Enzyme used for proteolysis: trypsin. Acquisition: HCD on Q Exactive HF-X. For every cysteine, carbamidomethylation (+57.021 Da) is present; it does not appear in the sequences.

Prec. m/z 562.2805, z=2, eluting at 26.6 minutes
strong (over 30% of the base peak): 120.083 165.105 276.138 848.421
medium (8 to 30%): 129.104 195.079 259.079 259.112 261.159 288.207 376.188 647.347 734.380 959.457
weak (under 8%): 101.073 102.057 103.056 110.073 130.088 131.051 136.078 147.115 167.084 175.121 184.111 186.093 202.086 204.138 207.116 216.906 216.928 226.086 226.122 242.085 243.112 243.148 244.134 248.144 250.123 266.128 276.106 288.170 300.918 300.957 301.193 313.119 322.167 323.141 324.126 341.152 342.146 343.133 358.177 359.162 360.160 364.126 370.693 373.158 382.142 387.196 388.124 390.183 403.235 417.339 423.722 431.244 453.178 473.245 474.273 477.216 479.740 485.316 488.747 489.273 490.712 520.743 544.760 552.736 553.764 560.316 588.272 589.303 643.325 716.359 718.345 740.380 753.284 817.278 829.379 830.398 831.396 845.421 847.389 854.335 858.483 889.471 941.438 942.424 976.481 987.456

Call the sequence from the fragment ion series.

The precursor at m/z 562.2805 with charge 2+ has a neutral mass of 1122.546 Da.

The y-ion series, read from the C-terminus, with a start of 19.018 (water plus a proton):
y1 147.115: +128.097 = K
y2 261.159: +114.044 = N
y3 376.188: +115.029 = D
y4 489.273: +113.085 = L/I
y5 560.316: +71.043 = A
y6 647.347: +87.031 = S
y7 734.380: +87.033 = S
y8 848.421: +114.041 = N
y9 976.481: +128.060 = Q
Mass difference, last y ion to MH+: 147.07 = F

b series read N-terminus first; origin at a proton (1.007):
b2 276.138: +275.131 = possibly F + Q, or K + M(+15.99)
b3 390.183: +114.045 = N
b4 477.216: +87.033 = S

Matched to FQNSSAIDNK, 1122.531 Da calc. These steps cannot tell L from I.

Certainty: 0.99
Fragment annotation:
101.073	immonium Q
120.083	immonium F
129.104	y1-H2O
130.088	y1-NH3
147.115	y1
202.086	int. NS
243.112	int. QN
243.148	y2-H2O
244.134	y2-NH3
248.144	a2
259.112	b2-NH3
261.159	y2
276.138	b2
358.177	y3-H2O
359.162	y3-NH3
373.158	b3-NH3
376.188	y3
387.196	int. SAID
390.183	b3
477.216	b4
479.740	y9-H2O++
488.747	y9++
489.273	y4
553.764	precursor-NH3++
560.316	y5
647.347	y6
734.380	y7
831.396	y8-NH3
848.421	y8
959.457	y9-NH3
976.481	y9
Probably mixed in: QM(+15.99)EEDADIR (2+), giving y1 175.121, b2 276.106, y2 288.207, y3 403.235, y4 474.273, y5 589.303, y6 718.345, y7 847.389